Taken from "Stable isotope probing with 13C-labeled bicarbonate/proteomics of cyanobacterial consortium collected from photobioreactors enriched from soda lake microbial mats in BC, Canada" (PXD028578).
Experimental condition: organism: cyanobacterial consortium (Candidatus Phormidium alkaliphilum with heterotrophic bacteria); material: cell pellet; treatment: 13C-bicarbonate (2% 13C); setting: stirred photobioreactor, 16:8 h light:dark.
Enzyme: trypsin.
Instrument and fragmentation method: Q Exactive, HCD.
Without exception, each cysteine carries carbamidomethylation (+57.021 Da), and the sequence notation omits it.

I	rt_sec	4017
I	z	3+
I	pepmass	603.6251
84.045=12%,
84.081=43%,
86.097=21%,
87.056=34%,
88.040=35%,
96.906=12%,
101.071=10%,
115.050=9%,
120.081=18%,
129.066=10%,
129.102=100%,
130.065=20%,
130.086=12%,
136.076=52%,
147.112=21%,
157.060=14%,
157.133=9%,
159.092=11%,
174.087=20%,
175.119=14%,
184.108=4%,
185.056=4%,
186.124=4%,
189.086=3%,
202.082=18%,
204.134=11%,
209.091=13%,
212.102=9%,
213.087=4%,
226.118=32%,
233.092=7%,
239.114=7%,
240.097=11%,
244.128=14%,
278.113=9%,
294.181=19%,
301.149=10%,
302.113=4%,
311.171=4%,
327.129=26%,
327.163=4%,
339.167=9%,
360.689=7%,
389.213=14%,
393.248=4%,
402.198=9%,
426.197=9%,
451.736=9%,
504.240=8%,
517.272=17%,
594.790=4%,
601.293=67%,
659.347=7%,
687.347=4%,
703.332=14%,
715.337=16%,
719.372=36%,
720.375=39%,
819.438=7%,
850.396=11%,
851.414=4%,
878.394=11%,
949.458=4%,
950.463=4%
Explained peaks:
147.112 → y1+ +K
204.134 → y2+ +G
389.213 → y4+ +NA
504.240 → y5+ +D
601.293 → y6+ +P
301.149 → y6++
244.128 → b2+ +DK
402.198 → b4+ +TG
129.102 → y1-H2O+
130.086 → y1-NH3+
186.124 → y2-H2O+
226.118 → b2-H2O+
327.163 → b3-H2O+
88.040 → a1+
327.129 → internal PDN
84.081 → imm K-NH3
87.056 → imm N
136.076 → imm Y
159.092 → imm W
Ranking:
- DKTGKDWVYDPDNAGK [0.90]
Chemical formula: C79H117N21O28
Monoisotopic mass: 1807.8377 Da
Explained intensity: 50%
Bond coverage: 7 of 15
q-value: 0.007
Neutral mass: 1807.853 Da